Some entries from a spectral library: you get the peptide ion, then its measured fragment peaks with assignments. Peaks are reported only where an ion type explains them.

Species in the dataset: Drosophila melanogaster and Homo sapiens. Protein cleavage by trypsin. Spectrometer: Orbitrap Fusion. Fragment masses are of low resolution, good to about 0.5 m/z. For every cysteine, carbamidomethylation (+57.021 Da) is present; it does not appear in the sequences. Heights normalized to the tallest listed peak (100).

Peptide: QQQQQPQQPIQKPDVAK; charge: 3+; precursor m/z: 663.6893
BEGIN PEAKS
129.04 40 (y1-H2O)
147.08 22 (y1)
240.02 53 (b2-NH3)
257.11 44 (b2)
368.08 41 (b3-NH3)
385.09 26 (b3)
495.16 17 (b4-H2O)
498.47 44 (y9²⁺)
529.23 30 (y5)
553.46 16 (y10-H2O²⁺)
623.22 48 (b5-H2O)
624.11 25 (b5-H2O M+1)
657.32 29 (y6)
674.98 100 (y12²⁺)
730.80 27 (b12²⁺)
785.40 19 (y7)
858.43 21 (y15-NH3²⁺ or y15-H2O²⁺)
867.00 27 (y15²⁺)
995.50 78 (y9)
996.46 38 (y9 M+1)
END PEAKS
Confidence: 99%